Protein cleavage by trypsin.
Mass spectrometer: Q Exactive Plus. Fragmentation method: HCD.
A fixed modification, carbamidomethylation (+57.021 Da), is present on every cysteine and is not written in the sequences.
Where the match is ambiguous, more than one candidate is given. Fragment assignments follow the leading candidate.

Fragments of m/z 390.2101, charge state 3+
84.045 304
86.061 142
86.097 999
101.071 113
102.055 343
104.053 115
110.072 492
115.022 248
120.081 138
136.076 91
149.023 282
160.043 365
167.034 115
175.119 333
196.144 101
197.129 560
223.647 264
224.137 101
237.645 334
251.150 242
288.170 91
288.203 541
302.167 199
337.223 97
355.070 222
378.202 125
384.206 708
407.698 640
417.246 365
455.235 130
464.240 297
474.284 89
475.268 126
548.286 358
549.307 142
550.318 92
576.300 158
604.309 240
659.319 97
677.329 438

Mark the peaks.
84.045 → imm. E-H2O
86.097 → imm. L/I
101.071 → a1
102.055 → imm. E
104.053 → imm. M
110.072 → imm. H
175.119 → y1
224.137 → b2-H2O
237.645 → b4-H2O^2+
251.150 → internal-LH
288.203 → y2
302.167 → b5-H2O^2+
337.223 → b3-H2O
384.206 → p-H2O^3+
407.698 → y6^2+
417.246 → y3
455.235 → y7-H2O^2+
464.240 → y7^2+
474.284 → b4-H2O
475.268 → b4-NH3
548.286 → y4
604.309 → b5-NH3
659.319 → y5-H2O
677.329 → y5

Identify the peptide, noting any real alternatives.
QLLHEMELR
Assignment confidence: almost certain
Other candidates: none

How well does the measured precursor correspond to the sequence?
+1.2 ppm, based on a calculated m/z of 390.2096.

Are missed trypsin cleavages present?
No site was missed.